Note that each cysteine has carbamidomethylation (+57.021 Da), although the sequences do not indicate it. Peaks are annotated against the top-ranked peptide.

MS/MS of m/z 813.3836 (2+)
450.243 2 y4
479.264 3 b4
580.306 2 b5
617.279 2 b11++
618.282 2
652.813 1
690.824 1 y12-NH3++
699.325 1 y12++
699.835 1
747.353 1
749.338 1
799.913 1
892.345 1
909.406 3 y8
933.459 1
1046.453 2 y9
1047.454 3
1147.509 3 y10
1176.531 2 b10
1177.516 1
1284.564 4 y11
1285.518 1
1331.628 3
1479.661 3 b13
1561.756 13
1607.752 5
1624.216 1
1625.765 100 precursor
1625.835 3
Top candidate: VEIHTHTNEDGVM(+15.99)K (99%)
PTMs: oxidation on M13
Formula: C67H108N20O25S
Calculated monoisotopic mass: 1624.7515 Da
Share of listed intensity explained: 76%
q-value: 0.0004
Order not fixed by the main ion series: V1-E2, T7-D10, V12-M13

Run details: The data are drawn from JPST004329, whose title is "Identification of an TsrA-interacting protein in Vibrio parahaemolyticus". The study asks how the small protein TsrA represses the type III secretion system 2 regulator VtrB in Vibrio parahaemolyticus. His-tagged TsrA on Ni-NTA beads was incubated with bacterial lysate, and a co-purifying band of about 17 kDa was cut from an SDS-PAGE gel and identified by LC-MS/MS. Recorded for this sample: organism: Vibrio parahaemolyticus; strain: RIMD2210633. Peptides were generated by digestion with trypsin.